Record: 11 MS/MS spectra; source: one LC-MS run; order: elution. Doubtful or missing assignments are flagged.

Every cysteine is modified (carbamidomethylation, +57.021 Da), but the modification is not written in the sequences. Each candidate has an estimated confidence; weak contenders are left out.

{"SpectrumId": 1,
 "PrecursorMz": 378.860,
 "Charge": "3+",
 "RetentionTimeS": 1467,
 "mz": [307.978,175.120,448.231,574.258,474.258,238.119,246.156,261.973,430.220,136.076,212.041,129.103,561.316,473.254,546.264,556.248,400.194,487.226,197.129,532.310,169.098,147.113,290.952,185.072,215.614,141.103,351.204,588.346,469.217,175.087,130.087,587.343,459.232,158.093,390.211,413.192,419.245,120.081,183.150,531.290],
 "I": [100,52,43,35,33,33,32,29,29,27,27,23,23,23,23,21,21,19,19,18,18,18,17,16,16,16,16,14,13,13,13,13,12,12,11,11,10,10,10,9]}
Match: RENSSLW[Oxidation]AR
Certainty: 90%
Annotation: y1-NH3 158.093, y1 175.120, y2 246.156, b3 400.194, y3-H2O 430.220, y3 448.231, a4 459.232, b4-H2O 469.217, b4 487.226, a5 546.264, b5-H2O 556.248, y4 561.316, b5 574.258

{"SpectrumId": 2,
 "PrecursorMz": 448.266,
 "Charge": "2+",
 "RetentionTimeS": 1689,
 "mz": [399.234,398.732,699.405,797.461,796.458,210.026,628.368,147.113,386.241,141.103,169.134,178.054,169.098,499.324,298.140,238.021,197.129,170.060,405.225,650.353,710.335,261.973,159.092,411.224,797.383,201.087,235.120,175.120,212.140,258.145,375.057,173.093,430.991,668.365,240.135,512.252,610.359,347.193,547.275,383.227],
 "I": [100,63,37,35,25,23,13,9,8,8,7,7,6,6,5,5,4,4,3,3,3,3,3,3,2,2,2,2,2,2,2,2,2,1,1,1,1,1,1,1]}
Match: VPAEIKE[Dehydrated]K
Certainty: 90%
Annotation: int(PA-CO) 141.103, y1 147.113, int(PA) 169.098, a2 169.134, int(AE-CO) 173.093, b2 197.129, int(AE) 201.087, y2-H2O 240.135, y2 258.145, int(PAE) 298.140, y3 386.241, y7++ 398.732, int(PAEI) 411.224, y4 499.324, y5-H2O 610.359, y5 628.368, int(PAEIKE[Dehydrated]) 650.353, y6 699.405, y7 796.458

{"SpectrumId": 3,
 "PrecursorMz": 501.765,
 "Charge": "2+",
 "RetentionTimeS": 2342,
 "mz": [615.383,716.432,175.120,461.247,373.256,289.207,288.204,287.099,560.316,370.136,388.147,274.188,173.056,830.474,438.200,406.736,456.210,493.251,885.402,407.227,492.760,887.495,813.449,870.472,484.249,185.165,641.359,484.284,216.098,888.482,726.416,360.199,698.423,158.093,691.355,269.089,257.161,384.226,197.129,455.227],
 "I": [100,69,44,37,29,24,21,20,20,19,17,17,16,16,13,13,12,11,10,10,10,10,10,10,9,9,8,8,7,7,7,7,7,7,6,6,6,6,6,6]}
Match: N[Deamidated]GNTIEVVR
Certainty: 98%
Annotation: y1-NH3 158.093, b2 173.056, y1 175.120, int(NT) 216.098, y2-NH3 257.161, b3-H2O 269.089, y2 274.188, b3 287.099, b4-H2O 370.136, y3 373.256, b4 388.147, y7-H2O++ 406.736, y7-NH3++ 407.227, y4-H2O 484.284, precursor-H2O++ 492.760, precursor-NH3++ 493.251, y5 615.383, y6-H2O 698.423, y6 716.432, y7-NH3 813.449, y7 830.474, y8-NH3 870.472, y8 887.495

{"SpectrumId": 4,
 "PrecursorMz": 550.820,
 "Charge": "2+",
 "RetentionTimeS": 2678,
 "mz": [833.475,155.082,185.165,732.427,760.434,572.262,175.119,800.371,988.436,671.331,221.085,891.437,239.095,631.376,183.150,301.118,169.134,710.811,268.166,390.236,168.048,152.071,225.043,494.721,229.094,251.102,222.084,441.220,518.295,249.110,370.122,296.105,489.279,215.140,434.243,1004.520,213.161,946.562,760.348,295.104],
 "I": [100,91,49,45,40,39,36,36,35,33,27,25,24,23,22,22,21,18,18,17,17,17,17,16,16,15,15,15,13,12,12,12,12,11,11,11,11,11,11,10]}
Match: [Delta:H(2)C(2)]-AGITTLQSGVK
Certainty: 85%
Alternatives: something unlisted (15%)
Annotation: b2 155.082, b3 268.166, y4 390.236, y5 518.295, y6 631.376, y7 732.427, y8 833.475, y9 946.562

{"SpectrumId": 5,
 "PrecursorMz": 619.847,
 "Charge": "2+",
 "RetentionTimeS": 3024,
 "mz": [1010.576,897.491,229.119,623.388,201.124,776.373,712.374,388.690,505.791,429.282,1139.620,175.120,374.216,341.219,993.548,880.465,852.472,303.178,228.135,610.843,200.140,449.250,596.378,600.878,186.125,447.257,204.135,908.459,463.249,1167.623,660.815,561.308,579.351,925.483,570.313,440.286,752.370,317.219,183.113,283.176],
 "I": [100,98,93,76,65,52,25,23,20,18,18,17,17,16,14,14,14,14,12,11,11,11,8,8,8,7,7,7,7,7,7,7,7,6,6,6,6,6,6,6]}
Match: VELKQGLD[Dehydrated]AQR
Certainty: 85%
Alternatives: something unlisted (15%)
Annotation: y1 175.120, a2 201.124, b2 229.119, y2 303.178, y3 374.216, y8++ 449.250, y9++ 505.791, y10-H2O++ 561.308, y10++ 570.313, precursor-H2O++ 610.843, y7-NH3 752.370, y8-NH3 880.465, y8 897.491, y9-NH3 993.548, y9 1010.576, y10 1139.620

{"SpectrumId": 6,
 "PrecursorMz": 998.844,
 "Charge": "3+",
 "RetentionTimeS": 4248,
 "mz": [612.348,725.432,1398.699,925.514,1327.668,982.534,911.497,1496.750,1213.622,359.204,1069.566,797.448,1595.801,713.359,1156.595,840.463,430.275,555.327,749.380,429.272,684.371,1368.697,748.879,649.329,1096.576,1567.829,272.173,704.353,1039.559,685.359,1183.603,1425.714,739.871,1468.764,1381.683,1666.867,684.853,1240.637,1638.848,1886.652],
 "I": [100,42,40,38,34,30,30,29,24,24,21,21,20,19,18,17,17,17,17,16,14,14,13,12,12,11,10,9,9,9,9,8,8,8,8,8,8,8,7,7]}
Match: RVALDELQGGGSGGAGAVANGSSAADIPGVSPR isolated at M+1
Certainty: 99%
Annotation: y2 272.173, y3 359.204, b5 555.327, y6 612.348, b14++ 649.329, b6 684.371, b15++ 684.853, b15++ M+1 685.359, b16-H2O++ 704.353, b16++ 713.359, y7 725.432, b17-H2O++ 739.871, b17++ 748.879, y16++ 749.380, b7 797.448, y8 840.463, y9 911.497, b8 925.514, b9 982.534, b10 1039.559, y11 1069.566, b11 1096.576, y12 1156.595, b12 1183.603, y13 1213.622, b13 1240.637, y14 1327.668, b15 1368.697, y15-NH3 1381.683, y15 1398.699, b16 1425.714, a17 1468.764, b17 1496.750, a18 1567.829, b18 1595.801, b19 1666.867

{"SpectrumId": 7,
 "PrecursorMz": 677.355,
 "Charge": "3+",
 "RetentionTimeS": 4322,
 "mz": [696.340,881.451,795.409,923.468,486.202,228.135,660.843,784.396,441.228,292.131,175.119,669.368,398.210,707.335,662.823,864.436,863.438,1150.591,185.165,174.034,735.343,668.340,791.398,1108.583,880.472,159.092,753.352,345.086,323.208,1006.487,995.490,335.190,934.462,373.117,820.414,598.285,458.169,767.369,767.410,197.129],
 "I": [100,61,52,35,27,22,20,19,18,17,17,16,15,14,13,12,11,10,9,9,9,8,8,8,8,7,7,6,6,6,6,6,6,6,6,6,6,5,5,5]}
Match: M[Oxidation]QD[Dehydrated]IPIVQLNPNGTLNHK
Certainty: 40%
Alternatives: something unlisted (60%)
Annotation: int(VQ) 228.135, y6++ 335.190, b3 373.117, y3 398.210, b4 486.202, a6 668.340, y6 669.368, b6 696.340, a7 767.410, b7 795.409, y8-NH3 863.438, y8-NH3 M+1 864.436, y8 880.472, b8 923.468, b10 1150.591

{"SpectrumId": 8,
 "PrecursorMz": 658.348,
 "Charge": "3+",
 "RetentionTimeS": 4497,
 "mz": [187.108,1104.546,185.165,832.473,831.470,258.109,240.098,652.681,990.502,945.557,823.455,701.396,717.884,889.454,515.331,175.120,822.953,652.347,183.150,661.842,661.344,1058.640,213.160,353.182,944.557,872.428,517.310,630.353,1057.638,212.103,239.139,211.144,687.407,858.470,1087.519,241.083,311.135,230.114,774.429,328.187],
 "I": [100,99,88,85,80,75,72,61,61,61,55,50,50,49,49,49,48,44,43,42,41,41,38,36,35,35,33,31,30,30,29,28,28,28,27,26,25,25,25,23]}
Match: QEAPLITDRFN[Deamidated]ALEQVK
Certainty: 85%
Alternatives: something unlisted (15%)
Annotation: a2 230.114, b2-H2O 240.098, b2-NH3 241.083, b2 258.109, b3-H2O 311.135, precursor-H2O+++ 652.347, precursor-NH3+++ 652.681, y11++ 661.344, y11++ M+1 661.842, y6 687.407, y12++ 717.884, y13++ 774.429, y14++ 822.953, y14++ M+1 823.455, y15++ 858.470

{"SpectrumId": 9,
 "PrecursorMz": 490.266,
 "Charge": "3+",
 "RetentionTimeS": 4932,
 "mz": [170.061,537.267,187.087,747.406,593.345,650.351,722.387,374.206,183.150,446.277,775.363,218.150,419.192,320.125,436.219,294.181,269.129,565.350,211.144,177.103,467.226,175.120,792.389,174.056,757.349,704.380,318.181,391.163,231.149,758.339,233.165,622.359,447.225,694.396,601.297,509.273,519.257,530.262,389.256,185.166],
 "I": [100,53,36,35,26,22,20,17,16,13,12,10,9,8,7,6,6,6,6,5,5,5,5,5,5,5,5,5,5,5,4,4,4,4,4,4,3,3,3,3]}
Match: KFLGFEPITW[Dioxidation]AK
Certainty: 90%
Annotation: int(PI-CO) 183.150, int(PI) 211.144, y2 218.150, int(FLG) 318.181, int(TW[Dioxidation]) 320.125, y6++ 374.206, b3 389.256, int(TW[Dioxidation]A) 391.163, y3-NH3 419.192, y3 436.219, b4 446.277, int(LGFE) 447.225, y4-H2O 519.257, int(PITW[Dioxidation]) 530.262, y4 537.267, a5 565.350, b5 593.345, int(PITW[Dioxidation]A) 601.297, y5 650.351, a6 694.396, b6-H2O 704.380, b6 722.387, y6 747.406

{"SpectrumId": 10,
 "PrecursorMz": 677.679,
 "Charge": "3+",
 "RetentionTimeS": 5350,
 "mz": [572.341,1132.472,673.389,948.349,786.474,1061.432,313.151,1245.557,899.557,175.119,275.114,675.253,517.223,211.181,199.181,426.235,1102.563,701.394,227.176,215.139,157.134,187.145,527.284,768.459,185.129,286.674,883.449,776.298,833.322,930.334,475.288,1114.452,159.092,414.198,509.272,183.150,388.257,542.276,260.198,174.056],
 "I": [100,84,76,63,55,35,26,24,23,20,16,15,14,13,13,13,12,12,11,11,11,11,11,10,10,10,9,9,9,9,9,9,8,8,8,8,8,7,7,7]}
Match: DGW[Dioxidation]FHTGDIAILTPSGAIK
Certainty: 85%
Alternatives: something unlisted (15%)
Annotation: int(IA-CO) 157.134, immonium W 159.092, int(IA) 185.129, int(LT-CO) 187.145, int(IL-CO) 199.181, int(LT) 215.139, int(IL) 227.176, y2 260.198, y6++ 286.674, int(PSGA) 313.151, y4 388.257, int(PSGAI) 426.235, y5 475.288, y6 572.341, y7 673.389, b5 675.253, y8-H2O 768.459, b6 776.298, y8 786.474, b7 833.322, y9 899.557, b8-H2O 930.334, b8 948.349, b9 1061.432, b10-H2O 1114.452, b10 1132.472, b11 1245.557

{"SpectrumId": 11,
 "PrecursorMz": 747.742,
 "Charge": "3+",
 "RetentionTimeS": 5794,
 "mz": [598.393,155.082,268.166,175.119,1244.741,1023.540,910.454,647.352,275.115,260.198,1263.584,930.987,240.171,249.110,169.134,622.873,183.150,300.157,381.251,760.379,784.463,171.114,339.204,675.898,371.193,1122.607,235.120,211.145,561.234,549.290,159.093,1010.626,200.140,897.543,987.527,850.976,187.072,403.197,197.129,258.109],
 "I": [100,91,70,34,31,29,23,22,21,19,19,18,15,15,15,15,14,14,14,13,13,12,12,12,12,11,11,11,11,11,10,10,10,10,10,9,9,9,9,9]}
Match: [Delta:H(2)C(2)]-AGLLCGNDGLPHLIADPGLALK
Certainty: 40%
Alternatives: something unlisted (60%)
Annotation: b2 155.082, int(GL) 171.114, int(LP-CO) 183.150, int(AD) 187.072, int(LP) 211.145, int(PH) 235.120, a3 240.171, y2 260.198, b3 268.166, int(IAD) 300.157, int(PGLA) 339.204, b4 381.251, y6 598.393, y12++ 622.873, int(PHLIAD) 647.352, y8 784.463, y17++ 850.976, y9 897.543, y18++ 930.987, y19++ 987.527, y10 1010.626, y12 1244.741

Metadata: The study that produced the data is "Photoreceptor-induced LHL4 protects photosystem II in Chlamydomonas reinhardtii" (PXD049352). Taxon: Chlamydomonas reinhardtii. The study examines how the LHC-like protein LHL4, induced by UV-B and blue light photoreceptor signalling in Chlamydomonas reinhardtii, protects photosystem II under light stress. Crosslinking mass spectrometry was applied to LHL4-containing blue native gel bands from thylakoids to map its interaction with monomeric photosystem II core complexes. Enzymatic digestion was performed using trypsin. Instrument for these spectra: Orbitrap Exploris 480.